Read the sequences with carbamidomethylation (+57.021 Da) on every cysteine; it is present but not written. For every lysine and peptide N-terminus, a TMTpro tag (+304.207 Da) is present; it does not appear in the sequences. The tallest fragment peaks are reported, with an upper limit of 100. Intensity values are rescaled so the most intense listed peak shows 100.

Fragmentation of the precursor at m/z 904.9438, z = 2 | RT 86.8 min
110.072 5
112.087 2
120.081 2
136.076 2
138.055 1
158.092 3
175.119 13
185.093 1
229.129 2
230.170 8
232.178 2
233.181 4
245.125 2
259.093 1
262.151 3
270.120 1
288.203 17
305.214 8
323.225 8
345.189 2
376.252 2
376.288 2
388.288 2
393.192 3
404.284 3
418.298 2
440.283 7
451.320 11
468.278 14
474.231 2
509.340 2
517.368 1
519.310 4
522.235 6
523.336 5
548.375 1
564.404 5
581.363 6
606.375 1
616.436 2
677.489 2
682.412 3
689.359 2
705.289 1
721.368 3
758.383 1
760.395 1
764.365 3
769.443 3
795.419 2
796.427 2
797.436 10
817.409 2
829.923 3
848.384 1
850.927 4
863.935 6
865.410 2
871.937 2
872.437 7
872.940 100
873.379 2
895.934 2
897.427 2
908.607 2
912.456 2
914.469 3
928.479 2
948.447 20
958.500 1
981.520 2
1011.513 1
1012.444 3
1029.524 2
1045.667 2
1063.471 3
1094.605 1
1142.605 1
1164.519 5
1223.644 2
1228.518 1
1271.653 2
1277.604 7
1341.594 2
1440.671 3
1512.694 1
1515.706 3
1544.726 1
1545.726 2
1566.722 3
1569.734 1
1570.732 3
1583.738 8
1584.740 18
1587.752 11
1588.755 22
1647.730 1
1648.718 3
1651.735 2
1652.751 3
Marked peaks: 175.119 = y1 +R, 262.151 = y2 +S, 393.192 = y3 +M, 522.235 = y4 +E, 764.365 = y6 +LE, 865.410 = y7 +T, 1012.444 = y8 +M(ox), 1228.518 = y10 +TD, 1341.594 = y11 +L, 468.278 = b1 +Y, 581.363 = b2 +L, 682.412 = b3 +T, 797.436 = b4 +D, 158.092 = y1-NH3, 245.125 = y2-NH3, 848.384 = y7-NH3, 948.447 = y8-CH4SO, 1063.471 = y9-CH4SO, 1164.519 = y10-CH4SO, 1277.604 = y11-CH4SO, 981.520 = b6-CH4SO, 1094.605 = b7-CH4SO, 1223.644 = b8-CH4SO, 440.283 = a1, 769.443 = a4, 872.940 = prec-CH4SO(2+), 895.934 = prec-H2O(2+), 112.087 = imm R-NH3, 136.076 = imm Y, 305.214 = intact tag
Assignment: YLTDM(ox)TLEEMSR, 45% / YLTDM(ox)TIEEMSR, 15% / YITDM(ox)TLEEMSR, 15% / YITDM(ox)TIEEMSR, 10%
Mass alone cannot separate the I and L versions.
Observed mass: 1807.873 Da

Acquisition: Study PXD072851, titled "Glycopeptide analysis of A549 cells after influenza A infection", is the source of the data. The sample: organism: Homo sapiens; influenza A virus; strain: A549; material: cells; fraction: F14. Cleavage enzyme: trypsin. Fragmentation type: HCD.